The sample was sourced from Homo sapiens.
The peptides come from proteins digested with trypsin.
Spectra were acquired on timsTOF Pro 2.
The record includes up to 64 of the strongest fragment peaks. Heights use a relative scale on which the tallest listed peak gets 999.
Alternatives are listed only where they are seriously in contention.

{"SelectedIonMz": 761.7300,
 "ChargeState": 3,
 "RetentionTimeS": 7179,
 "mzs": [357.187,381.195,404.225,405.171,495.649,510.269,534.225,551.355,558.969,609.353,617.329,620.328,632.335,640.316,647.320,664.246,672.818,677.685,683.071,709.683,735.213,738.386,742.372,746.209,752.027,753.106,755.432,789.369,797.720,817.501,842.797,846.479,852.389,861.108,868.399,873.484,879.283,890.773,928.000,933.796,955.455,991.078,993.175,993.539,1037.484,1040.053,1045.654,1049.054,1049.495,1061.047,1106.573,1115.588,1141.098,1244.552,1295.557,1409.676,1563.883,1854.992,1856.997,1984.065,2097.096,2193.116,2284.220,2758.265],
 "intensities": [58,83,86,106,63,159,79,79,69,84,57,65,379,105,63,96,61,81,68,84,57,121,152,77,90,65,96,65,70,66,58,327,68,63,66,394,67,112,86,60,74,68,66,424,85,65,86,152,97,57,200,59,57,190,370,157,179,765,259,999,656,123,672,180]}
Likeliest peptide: ADLEM[Dioxidation]QIESLKEELAYLKK - 40%
Neutral mass: 2282.168 Da
Explained peaks:
ion	m/z
y4	551.36
y13	1563.88
y14^2	846.48
y15	1854.99
y15^2	928.00
y16	1984.07
y17	2097.10
y17^2	1049.05
y18^2	1106.57
y10-17^2	609.35
y17-18^2	1040.05
LEM[Dioxidation]Q internal	534.23